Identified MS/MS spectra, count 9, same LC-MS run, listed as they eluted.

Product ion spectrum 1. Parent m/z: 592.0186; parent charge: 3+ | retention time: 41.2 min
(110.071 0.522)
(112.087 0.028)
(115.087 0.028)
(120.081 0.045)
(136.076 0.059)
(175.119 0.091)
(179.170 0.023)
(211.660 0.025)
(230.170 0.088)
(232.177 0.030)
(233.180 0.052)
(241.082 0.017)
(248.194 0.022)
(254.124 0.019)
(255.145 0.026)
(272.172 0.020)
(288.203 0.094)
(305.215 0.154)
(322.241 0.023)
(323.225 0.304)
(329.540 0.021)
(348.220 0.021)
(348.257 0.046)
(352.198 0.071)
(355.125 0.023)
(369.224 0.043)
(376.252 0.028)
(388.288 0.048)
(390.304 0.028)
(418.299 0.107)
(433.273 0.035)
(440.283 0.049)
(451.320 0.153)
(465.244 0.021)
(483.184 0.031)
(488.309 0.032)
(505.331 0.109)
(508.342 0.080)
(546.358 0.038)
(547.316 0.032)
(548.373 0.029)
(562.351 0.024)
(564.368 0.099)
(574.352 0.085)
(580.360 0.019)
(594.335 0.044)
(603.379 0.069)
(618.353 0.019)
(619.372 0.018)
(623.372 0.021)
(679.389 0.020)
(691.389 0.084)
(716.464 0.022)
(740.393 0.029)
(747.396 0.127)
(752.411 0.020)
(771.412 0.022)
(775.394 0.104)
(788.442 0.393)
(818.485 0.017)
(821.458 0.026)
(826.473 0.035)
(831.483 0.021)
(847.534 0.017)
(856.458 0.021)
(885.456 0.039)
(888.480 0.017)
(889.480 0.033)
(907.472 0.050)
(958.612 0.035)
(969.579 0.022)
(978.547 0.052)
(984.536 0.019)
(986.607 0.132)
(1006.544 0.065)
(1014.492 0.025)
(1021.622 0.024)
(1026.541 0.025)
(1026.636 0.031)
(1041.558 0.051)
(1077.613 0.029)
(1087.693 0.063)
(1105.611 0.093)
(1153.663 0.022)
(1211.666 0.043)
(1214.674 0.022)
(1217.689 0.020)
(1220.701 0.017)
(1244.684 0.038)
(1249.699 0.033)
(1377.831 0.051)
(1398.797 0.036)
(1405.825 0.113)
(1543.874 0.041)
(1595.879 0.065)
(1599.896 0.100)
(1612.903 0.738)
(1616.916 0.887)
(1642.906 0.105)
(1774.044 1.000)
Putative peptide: (+304.21)-AGLGLGGRPPPQPPR
Est. probability: 99%
Chemical formula: C73[13C]7H133N23[15N]2O20; Cleavages seen: 11 of 14; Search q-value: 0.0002; Protein: Similar to human chromosome 1 open reading frame 122 (C5h1orf122, A0ABK0LUK5); Residues: 113-127
Peak assignments: 112.09 -> immonium R-NH3, 175.12 -> y1, 255.15 -> y2-NH3, 272.17 -> y2, 305.22 -> whole tag, 348.26 -> a1, 352.20 -> y3-NH3, 369.22 -> y3, 376.25 -> b1, 433.27 -> b2, 546.36 -> b3, 594.34 -> y5, 603.38 -> b4, 691.39 -> y6, 716.46 -> b5, 771.41 -> y7-NH3, 788.44 -> y7, 958.61 -> a8, 969.58 -> b8-NH3, 984.54 -> y9-NH3, 986.61 -> b8, 1041.56 -> y10-NH3, 1211.67 -> y12-NH3, 1377.83 -> a12, 1398.80 -> y14, 1405.83 -> b12, 1774.04 -> parent
Probably co-isolated: (+304.21)-QNAEHIGLDSDLR [z=3] - 288.20 -> y2, 547.32 -> b2, 618.35 -> b3, 747.40 -> b4, 775.39 -> y7, 888.48 -> y8

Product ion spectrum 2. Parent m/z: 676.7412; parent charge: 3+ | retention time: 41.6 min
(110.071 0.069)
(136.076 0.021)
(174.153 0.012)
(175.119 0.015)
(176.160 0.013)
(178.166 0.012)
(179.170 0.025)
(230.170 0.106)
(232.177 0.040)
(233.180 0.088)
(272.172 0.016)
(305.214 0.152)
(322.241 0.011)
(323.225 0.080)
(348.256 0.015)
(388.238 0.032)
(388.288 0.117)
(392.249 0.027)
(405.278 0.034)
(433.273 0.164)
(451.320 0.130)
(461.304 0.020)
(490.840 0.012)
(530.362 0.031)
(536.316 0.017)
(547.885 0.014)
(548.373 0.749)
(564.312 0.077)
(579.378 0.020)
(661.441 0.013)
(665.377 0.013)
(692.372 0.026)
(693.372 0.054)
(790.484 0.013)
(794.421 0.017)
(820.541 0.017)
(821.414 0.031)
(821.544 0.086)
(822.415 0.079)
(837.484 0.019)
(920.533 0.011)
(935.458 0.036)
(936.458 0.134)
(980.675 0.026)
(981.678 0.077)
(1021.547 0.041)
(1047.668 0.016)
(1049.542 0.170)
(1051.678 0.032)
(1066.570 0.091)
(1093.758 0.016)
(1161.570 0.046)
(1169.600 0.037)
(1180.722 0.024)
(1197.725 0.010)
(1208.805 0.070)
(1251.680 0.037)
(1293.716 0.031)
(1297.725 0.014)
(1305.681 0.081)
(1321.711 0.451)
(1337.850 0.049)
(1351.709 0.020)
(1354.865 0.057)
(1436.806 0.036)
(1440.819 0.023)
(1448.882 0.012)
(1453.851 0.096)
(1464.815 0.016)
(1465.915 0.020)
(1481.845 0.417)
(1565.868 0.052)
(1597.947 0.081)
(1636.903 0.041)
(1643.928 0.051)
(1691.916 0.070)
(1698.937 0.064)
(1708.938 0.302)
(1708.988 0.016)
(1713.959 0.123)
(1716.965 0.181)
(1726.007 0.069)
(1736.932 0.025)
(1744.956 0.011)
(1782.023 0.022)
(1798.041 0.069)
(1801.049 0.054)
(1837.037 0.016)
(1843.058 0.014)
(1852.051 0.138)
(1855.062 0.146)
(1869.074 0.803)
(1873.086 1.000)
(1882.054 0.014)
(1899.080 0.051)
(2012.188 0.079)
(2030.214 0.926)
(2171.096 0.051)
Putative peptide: (+304.21)-QMQENLK(+304.21)PK(+304.21)
Est. probability: 90%
Chemical formula: C71[13C]21H157N17[15N]6O24S; Cleavages seen: 8 of 8; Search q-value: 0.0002; Protein: Protein-tyrosine kinase 2-beta (Ptk2b, P70600); Residues: 217-225
Peak assignments: 305.21 -> whole tag, 405.28 -> a1, 433.27 -> b1, 451.32 -> y1, 490.84 -> y3++, 530.36 -> y2-H2O, 536.32 -> a2, 548.37 -> y2, 564.31 -> b2, 692.37 -> b3, 821.41 -> b4, 935.46 -> b5, 980.68 -> y3, 1093.76 -> y4

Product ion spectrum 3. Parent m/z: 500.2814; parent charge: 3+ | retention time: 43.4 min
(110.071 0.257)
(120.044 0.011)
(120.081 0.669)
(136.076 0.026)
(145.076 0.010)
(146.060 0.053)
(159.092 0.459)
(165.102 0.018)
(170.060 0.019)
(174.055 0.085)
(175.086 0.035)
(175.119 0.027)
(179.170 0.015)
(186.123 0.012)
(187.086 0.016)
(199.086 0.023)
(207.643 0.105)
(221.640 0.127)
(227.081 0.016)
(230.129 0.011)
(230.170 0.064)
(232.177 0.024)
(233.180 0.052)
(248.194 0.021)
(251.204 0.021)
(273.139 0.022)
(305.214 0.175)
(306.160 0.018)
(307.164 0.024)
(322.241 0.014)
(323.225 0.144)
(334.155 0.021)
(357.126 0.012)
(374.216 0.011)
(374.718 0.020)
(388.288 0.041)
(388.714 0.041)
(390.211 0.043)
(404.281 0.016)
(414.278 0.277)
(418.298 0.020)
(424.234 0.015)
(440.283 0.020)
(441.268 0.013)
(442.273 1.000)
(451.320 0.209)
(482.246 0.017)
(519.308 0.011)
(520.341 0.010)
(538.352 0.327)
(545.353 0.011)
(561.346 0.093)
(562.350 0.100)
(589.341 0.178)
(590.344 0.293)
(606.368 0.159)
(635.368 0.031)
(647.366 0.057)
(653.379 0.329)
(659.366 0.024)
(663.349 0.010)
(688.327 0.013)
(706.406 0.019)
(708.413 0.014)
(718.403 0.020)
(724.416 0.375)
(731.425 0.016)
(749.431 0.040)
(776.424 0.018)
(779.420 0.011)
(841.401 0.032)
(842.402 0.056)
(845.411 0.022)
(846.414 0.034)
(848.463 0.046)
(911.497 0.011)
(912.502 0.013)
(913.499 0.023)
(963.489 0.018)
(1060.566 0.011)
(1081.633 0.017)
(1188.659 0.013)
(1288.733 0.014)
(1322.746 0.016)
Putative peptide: (+304.21)-HFWADSK(+304.21)
Est. probability: 99%
Chemical formula: C58[13C]14H105N13[15N]4O17; Cleavages seen: 6 of 6; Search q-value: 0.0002
Peak assignments: 110.07 -> immonium H, 120.08 -> immonium F, 159.09 -> immonium W, 221.64 -> b1++, 305.21 -> whole tag, 306.16 -> internal FW-CO, 334.16 -> internal FW, 414.28 -> a1, 442.27 -> b1, 451.32 -> y1, 520.34 -> y2-H2O, 538.35 -> y2, 561.35 -> a2, 589.34 -> b2, 635.37 -> y3-H2O, 653.38 -> y3, 706.41 -> y4-H2O, 724.42 -> y4

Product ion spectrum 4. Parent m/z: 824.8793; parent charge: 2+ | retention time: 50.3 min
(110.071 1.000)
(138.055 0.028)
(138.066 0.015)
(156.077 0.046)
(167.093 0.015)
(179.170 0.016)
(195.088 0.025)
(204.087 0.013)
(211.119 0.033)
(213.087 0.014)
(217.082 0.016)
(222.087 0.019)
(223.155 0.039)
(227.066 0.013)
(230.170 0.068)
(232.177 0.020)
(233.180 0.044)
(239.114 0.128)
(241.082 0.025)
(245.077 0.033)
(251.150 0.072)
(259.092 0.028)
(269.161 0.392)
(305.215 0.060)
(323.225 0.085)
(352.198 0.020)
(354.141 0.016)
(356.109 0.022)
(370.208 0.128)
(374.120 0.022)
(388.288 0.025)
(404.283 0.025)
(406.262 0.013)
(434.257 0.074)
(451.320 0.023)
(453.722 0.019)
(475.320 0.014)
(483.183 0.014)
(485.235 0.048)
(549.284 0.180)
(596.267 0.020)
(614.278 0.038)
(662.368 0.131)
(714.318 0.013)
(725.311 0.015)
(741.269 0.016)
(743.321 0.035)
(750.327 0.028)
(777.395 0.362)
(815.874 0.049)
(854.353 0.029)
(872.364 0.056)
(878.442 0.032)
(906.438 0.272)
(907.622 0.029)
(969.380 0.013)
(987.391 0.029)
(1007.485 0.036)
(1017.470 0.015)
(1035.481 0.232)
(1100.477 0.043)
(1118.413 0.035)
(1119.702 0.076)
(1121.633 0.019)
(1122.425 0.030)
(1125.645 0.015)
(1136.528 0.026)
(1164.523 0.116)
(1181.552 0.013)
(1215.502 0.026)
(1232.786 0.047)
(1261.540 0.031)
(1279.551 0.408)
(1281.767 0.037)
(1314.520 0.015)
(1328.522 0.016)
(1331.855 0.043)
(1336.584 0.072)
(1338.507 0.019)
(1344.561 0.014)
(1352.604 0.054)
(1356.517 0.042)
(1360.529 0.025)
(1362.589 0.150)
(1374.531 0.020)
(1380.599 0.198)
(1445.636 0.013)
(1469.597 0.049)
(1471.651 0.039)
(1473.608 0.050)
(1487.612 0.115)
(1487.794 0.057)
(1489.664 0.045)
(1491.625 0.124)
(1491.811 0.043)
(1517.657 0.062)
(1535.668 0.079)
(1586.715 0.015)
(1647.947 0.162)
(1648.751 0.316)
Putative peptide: (+304.21)-EDLDEEEDTHL
Est. probability: 99%
Chemical formula: C62[13C]7H106N14[15N]2O30; Cleavages seen: 10 of 10; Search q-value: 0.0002; Protein: Podocalyxin (Podxl, Q9WTQ2); Residues: 475-485
Peak assignments: 110.07 -> immonium H, 211.12 -> internal TH-CO, 217.08 -> internal DT, 227.07 -> internal DE-H2O, 239.11 -> internal TH, 241.08 -> internal EE-H2O, 245.08 -> internal DE, 251.15 -> y2-H2O, 259.09 -> internal EE, 269.16 -> y2, 305.22 -> whole tag, 352.20 -> y3-H2O, 354.14 -> internal DTH, 356.11 -> internal DEE-H2O, 370.21 -> y3, 374.12 -> internal DEE, 406.26 -> a1, 434.26 -> b1, 483.18 -> internal EDTH, 485.24 -> y4, 549.28 -> b2, 596.27 -> y5-H2O, 614.28 -> y5, 662.37 -> b3, 725.31 -> y6-H2O, 743.32 -> y6, 750.33 -> b10-H2O++, 777.40 -> b4, 815.87 -> parent-H2O++, 854.35 -> y7-H2O, 872.36 -> y7, 878.44 -> a5, 906.44 -> b5, 969.38 -> y8-H2O, 987.39 -> y8, 1007.49 -> a6, 1017.47 -> b6-H2O, 1035.48 -> b6, 1100.48 -> y9, 1136.53 -> a7, 1164.52 -> b7, 1215.50 -> y10, 1261.54 -> b8-H2O, 1279.55 -> b8, 1352.60 -> a9, 1362.59 -> b9-H2O, 1380.60 -> b9, 1489.66 -> a10, 1517.66 -> b10, 1648.75 -> parent

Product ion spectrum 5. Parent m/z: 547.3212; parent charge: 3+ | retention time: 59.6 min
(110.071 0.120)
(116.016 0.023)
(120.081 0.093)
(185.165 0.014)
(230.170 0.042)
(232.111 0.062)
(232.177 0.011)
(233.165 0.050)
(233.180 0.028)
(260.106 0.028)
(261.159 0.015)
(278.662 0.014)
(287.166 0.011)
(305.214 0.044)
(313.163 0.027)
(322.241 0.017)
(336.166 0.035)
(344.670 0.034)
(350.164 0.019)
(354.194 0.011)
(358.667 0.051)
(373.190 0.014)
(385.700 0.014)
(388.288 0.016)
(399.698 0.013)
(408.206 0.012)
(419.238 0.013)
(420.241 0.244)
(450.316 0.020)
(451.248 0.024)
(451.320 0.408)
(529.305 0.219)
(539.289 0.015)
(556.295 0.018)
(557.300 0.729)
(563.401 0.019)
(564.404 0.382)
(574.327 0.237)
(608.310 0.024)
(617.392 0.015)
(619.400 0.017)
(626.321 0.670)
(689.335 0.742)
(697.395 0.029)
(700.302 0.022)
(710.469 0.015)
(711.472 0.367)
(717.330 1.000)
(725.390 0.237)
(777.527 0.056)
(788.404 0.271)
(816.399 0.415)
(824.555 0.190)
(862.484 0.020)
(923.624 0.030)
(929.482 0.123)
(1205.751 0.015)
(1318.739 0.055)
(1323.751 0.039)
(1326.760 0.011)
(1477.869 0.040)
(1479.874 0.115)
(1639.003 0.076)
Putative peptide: (+304.21)-DHC(+57.02)VLFLK(+304.21)
Est. probability: 99%
Chemical formula: C63[13C]14H124N14[15N]4O18S; Cleavages seen: 7 of 7; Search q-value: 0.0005; Protein: Prolyl endopeptidase-like (Prepl, Q5HZA6); Residues: 356-363
Peak assignments: 110.07 -> immonium H, 120.08 -> immonium F, 232.11 -> internal C(+57.02)V-CO, 233.17 -> internal LF-CO, 260.11 -> internal C(+57.02)V, 261.16 -> internal LF, 305.21 -> whole tag, 350.16 -> b3-H2O++, 373.19 -> internal C(+57.02)VL, 399.70 -> b4-H2O++, 420.24 -> b1, 451.32 -> y1, 529.31 -> a2, 539.29 -> b2-H2O, 557.30 -> b2, 564.40 -> y2, 689.34 -> a3, 711.47 -> y3, 717.33 -> b3, 788.40 -> a4, 816.40 -> b4, 824.56 -> y4, 923.62 -> y5, 929.48 -> b5

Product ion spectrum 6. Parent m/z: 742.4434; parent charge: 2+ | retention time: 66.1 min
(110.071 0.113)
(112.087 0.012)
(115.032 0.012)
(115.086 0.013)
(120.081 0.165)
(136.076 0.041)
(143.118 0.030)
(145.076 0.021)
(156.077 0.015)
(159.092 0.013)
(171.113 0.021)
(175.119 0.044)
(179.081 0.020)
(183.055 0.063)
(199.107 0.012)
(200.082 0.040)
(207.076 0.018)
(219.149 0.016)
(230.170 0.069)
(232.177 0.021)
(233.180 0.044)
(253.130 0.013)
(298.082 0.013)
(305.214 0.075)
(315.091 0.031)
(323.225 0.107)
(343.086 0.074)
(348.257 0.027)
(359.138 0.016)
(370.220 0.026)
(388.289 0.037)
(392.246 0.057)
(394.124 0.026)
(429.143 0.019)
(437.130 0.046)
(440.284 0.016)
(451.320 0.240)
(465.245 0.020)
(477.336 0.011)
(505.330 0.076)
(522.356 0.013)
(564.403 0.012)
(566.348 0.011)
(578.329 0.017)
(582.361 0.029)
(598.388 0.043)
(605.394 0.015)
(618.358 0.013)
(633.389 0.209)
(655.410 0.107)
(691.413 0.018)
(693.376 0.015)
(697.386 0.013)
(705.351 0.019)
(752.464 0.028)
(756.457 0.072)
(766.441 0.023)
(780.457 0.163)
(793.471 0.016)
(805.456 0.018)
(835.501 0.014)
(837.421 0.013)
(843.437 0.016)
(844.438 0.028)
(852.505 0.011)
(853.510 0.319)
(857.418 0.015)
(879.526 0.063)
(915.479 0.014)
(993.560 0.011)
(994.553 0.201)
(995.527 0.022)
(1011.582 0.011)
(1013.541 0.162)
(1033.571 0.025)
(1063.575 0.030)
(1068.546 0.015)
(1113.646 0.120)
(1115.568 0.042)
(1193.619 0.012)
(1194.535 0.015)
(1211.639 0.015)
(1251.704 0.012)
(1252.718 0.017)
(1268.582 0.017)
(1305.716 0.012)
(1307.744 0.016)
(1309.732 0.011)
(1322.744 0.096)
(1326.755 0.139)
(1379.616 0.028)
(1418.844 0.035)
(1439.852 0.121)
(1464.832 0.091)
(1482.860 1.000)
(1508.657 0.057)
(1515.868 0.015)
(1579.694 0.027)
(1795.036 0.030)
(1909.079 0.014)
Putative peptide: (+304.21)-C(+57.02)IINLDK(+304.21)
Est. probability: 90%
Chemical formula: C53[13C]14H116N12[15N]4O18S; Cleavages seen: 6 of 6; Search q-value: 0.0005; Protein: Nuclear receptor interacting protein 3 (Nrip3, D4A2K5); Residues: 282-288
Peak assignments: 305.21 -> whole tag, 451.32 -> y1, 465.25 -> b1, 566.35 -> y2, 578.33 -> b2, 691.41 -> b3, 793.47 -> y4, 805.46 -> b4, 1033.57 -> b6

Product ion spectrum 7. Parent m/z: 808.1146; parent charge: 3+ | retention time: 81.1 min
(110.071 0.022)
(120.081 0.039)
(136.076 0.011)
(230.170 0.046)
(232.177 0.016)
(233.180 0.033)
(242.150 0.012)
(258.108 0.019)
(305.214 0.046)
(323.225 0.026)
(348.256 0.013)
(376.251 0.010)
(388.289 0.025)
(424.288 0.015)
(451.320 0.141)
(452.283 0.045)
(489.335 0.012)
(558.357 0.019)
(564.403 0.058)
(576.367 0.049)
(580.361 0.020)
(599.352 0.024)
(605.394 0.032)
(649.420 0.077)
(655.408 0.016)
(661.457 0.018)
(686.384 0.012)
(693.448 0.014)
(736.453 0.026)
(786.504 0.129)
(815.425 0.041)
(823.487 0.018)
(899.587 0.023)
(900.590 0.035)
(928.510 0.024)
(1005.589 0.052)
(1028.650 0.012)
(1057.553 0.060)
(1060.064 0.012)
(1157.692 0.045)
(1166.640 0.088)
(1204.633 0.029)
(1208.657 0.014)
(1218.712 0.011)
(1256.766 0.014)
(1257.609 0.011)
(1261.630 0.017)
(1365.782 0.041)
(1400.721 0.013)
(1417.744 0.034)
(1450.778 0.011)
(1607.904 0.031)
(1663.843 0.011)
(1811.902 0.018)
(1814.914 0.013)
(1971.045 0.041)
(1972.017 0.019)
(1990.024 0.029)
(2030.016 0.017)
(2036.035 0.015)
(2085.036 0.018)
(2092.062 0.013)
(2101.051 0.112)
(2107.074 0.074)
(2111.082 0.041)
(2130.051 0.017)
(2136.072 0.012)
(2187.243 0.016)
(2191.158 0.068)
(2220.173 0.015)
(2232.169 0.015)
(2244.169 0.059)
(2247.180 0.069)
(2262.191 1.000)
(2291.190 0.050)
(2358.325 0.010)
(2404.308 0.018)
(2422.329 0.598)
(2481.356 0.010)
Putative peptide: (+304.21)-FFSELEFGRPTNLEK(+304.21)
Est. probability: 99%
Chemical formula: C100[13C]14H174N22[15N]4O31; Cleavages seen: 11 of 14; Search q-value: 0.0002; Protein: Sorbin and SH3 domain containing 1 (Sorbs1, A0A8I6ABE1); Residues: 355-369
Peak assignments: 120.08 -> immonium F, 305.21 -> whole tag, 424.29 -> a1, 451.32 -> y1, 452.28 -> b1, 580.36 -> y2, 599.35 -> b2, 686.38 -> b3, 693.45 -> y3, 815.43 -> b4, 928.51 -> b5, 1005.59 -> y6, 1057.55 -> b6, 1218.71 -> y8, 1365.78 -> y9, 1400.72 -> b9-NH3, 1417.74 -> b9, 1607.90 -> y11, 1971.05 -> y14, 1972.02 -> b14, 2422.33 -> parent

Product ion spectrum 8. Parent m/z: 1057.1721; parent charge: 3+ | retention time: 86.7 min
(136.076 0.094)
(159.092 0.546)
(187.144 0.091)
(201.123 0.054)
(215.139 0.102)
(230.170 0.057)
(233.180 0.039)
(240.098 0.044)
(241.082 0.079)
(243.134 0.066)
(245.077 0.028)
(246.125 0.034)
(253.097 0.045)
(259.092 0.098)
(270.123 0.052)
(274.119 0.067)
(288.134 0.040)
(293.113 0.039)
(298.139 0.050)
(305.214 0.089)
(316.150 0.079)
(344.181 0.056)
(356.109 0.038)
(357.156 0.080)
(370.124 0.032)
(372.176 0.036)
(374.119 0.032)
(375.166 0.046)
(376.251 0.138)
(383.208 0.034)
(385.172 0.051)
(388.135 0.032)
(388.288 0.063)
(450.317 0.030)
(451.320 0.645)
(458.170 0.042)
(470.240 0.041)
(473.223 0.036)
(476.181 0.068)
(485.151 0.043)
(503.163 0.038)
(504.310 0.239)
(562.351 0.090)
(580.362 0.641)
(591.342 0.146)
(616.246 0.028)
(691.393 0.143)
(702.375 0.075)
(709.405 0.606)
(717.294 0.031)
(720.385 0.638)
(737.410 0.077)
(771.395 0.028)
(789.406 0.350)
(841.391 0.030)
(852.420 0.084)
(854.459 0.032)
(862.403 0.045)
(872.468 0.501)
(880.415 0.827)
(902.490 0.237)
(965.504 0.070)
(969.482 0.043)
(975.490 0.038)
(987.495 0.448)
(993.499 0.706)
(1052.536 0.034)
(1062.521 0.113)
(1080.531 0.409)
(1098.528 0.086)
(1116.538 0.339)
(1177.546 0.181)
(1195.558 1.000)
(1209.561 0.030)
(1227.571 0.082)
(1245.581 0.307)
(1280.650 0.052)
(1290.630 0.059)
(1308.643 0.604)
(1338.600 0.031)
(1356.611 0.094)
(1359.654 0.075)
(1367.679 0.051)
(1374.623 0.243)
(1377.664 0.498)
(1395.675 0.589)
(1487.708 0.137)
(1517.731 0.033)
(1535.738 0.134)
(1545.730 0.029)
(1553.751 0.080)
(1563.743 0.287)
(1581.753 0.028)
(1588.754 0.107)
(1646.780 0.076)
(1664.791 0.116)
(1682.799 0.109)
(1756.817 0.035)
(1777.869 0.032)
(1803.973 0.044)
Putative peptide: (+304.21)-AQSEC(+57.02)LSDLSWTLEEEDYEEK(+304.21)
Est. probability: 99%
Chemical formula: C124[13C]14H211N27[15N]4O51S; Cleavages seen: 20 of 20; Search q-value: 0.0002; Protein: CRACD like (Cracdl, A0A8I6AQQ3); Residues: 278-298
Peak assignments: 136.08 -> immonium Y, 159.09 -> immonium W, 187.14 -> internal TL-CO, 201.12 -> internal LS, 215.14 -> internal TL, 241.08 -> internal EE-H2O, 243.13 -> internal LE, 245.08 -> internal ED, 246.13 -> internal SW-CO, 259.09 -> internal EE, 270.12 -> internal WT-H2O, 274.12 -> internal SW, 288.13 -> internal WT, 293.11 -> internal YE, 298.14 -> internal LSD-H2O, 305.21 -> whole tag, 316.15 -> internal LSD, 344.18 -> internal TLE, 356.11 -> internal EED-H2O, 357.16 -> internal SWT-H2O, 370.12 -> internal EEE-H2O, 372.18 -> internal LEE, 374.12 -> internal EED, 375.17 -> internal SWT, 376.25 -> b1, 388.14 -> internal EEE, 451.32 -> y1, 473.22 -> internal TLEE, 476.18 -> internal C(+57.02)LSD, 503.16 -> internal EEED, 504.31 -> b2, 562.35 -> y2-H2O, 580.36 -> y2, 591.34 -> b3, 691.39 -> y3-H2O, 702.38 -> b4-H2O, 709.41 -> y3, 720.39 -> b4, 852.42 -> a5, 854.46 -> y4-H2O, 862.40 -> b5-H2O, 872.47 -> y4, 880.42 -> b5, 965.50 -> a6, 969.48 -> y5-H2O, 975.49 -> b6-H2O, 987.50 -> y5, 993.50 -> b6, 1052.54 -> a7, 1062.52 -> b7-H2O, 1080.53 -> b7, 1098.53 -> y6-H2O, 1116.54 -> y6, 1177.55 -> b8-H2O, 1195.56 -> b8, 1227.57 -> y7-H2O, 1245.58 -> y7, 1280.65 -> a9, 1290.63 -> b9-H2O, 1308.64 -> b9, 1356.61 -> y8-H2O, 1367.68 -> a10, 1374.62 -> y8, 1377.66 -> b10-H2O, 1395.68 -> b10, 1487.71 -> y9, 1553.75 -> a11, 1563.74 -> b11-H2O, 1581.75 -> b11, 1588.75 -> y10, 1664.79 -> b12-H2O, 1682.80 -> b12, 1756.82 -> y11-H2O, 1777.87 -> b13-H2O

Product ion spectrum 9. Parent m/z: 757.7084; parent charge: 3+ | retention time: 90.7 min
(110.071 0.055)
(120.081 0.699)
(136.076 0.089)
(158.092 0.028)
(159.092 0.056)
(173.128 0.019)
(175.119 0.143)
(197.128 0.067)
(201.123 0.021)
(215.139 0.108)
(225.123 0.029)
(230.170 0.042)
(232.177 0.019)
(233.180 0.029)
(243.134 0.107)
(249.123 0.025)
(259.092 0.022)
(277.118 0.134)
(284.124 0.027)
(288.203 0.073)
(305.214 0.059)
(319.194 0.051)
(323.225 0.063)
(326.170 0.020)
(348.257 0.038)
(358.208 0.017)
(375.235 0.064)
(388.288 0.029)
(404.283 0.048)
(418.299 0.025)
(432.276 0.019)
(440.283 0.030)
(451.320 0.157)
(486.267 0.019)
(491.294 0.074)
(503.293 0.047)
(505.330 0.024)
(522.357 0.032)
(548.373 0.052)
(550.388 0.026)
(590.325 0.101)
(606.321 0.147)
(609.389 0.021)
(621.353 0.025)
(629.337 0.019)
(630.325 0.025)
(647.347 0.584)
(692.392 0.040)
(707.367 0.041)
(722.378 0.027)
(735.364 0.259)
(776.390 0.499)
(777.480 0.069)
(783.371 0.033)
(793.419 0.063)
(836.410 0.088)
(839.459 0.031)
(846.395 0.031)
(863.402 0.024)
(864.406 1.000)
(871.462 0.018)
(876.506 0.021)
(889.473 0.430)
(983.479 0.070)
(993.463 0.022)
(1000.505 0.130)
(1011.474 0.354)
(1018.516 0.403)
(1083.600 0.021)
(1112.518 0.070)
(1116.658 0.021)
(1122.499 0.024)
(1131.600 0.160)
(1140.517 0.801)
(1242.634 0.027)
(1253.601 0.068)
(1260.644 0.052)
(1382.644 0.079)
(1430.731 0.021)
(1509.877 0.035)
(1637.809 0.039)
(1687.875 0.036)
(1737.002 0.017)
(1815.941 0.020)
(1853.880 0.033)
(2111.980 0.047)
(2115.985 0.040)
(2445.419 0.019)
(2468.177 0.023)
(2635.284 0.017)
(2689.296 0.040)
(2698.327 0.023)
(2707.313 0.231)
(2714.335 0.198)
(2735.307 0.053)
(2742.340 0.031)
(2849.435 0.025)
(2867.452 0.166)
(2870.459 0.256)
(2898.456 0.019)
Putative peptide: (+304.21)-WDEEFEIELEGSQSLR
Est. probability: 99%
Chemical formula: C94[13C]7H152N22[15N]2O35; Cleavages seen: 15 of 15; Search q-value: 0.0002; Protein: Active breakpoint cluster region-related protein (Abr, A0A0G2JTR4); Residues: 551-566
Peak assignments: 120.08 -> immonium F, 158.09 -> y1-NH3, 159.09 -> immonium W, 173.13 -> internal SL-CO, 175.12 -> y1, 201.12 -> internal SL, 215.14 -> internal EI-CO, 225.12 -> internal EI-H2O, 243.13 -> internal EI, 249.12 -> internal EF-CO, 259.09 -> internal EE, 277.12 -> internal EF, 288.20 -> y2, 305.21 -> whole tag, 358.21 -> y3-NH3, 375.24 -> y3, 486.27 -> y4-NH3, 491.29 -> b1, 503.29 -> y4, 590.33 -> y5, 606.32 -> b2, 629.34 -> y6-H2O, 630.33 -> y6-NH3, 647.35 -> y6, 707.37 -> a3, 735.36 -> b3, 776.39 -> y7, 836.41 -> a4, 846.40 -> b4-H2O, 864.41 -> b4, 871.46 -> y8-H2O, 889.47 -> y8, 983.48 -> a5, 993.46 -> b5-H2O, 1000.51 -> y9-H2O, 1011.47 -> b5, 1018.52 -> y9, 1112.52 -> a6, 1122.50 -> b6-H2O, 1131.60 -> y10, 1140.52 -> b6, 1242.63 -> y11-H2O, 1253.60 -> b7, 1260.64 -> y11, 1382.64 -> b8

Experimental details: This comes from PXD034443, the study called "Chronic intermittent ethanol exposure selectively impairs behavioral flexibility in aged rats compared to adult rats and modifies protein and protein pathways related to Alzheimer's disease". The sample under study is from Rattus norvegicus. Conditions of this sample: material: hippocampus; time: aged (70 weeks old at start); tmt mix: ethanol gavage and water gavage rats; fraction: 11. Digest: trypsin. Note that the instrument was Q Exactive HF.